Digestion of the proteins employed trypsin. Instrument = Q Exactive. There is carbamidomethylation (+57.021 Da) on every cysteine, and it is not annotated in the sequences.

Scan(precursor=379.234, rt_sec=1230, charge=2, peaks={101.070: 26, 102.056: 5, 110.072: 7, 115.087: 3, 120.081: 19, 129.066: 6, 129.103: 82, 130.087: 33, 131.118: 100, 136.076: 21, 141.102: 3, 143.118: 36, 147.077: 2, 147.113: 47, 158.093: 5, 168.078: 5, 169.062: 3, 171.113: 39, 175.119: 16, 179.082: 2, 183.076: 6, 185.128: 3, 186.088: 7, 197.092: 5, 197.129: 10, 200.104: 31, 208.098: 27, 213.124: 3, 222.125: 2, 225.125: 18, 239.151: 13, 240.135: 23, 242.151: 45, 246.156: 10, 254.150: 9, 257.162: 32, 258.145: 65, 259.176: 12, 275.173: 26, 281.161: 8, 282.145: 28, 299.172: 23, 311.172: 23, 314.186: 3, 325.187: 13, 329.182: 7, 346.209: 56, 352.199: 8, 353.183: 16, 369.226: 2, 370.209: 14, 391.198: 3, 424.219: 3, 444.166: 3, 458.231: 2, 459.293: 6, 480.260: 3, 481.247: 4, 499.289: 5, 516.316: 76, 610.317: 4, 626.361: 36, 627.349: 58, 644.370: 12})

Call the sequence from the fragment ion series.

At charge 2+, a precursor m/z of 379.234 gives a neutral mass of 756.453 Da.

y ions: C-terminus first, starting mass water plus a proton (19.018):
y1 147.113: +128.095 = K
y2 275.173: +128.060 = Q
y3 346.209: +71.036 = A
y4 459.293: +113.084 = L/I
y5 516.316: +57.023 = G
y6 644.370: +128.054 = Q
Step from the final y ion to the whole peptide (MH+): 113.09 = L/I

From the N-terminus, the b series, with one proton (1.007) as its origin:
b2 242.151: +241.144 = a gap that fits L/I + Q (order open)
b3 299.172: +57.021 = G

Matched peptide: LQGLAQK. Calculated mass: 756.449 Da. Telling L from I takes more than these masses.

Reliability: very strong, 99%
What each peak is: {"y1": 147.11, "y2": 275.17, "y3": 346.21, "y4": 459.29, "y5": 516.32, "y6": 644.37, "b2": 242.15, "b3": 299.17, "y1-18": 129.10, "y1-17": 130.09, "y2-18": 257.16, "y2-17": 258.15, "y3-17": 329.18, "y5-17": 499.29, "y6-17": 627.35, "b2-17": 225.13, "b3-18": 281.16, "b3-17": 282.15, "GL-28 internal": 143.12, "QG-28 internal": 158.09, "GL internal": 171.11, "LA internal": 185.13, "QG internal": 186.09, "AQ internal": 200.10, "QGLA internal": 370.21, "immonium Q": 101.07}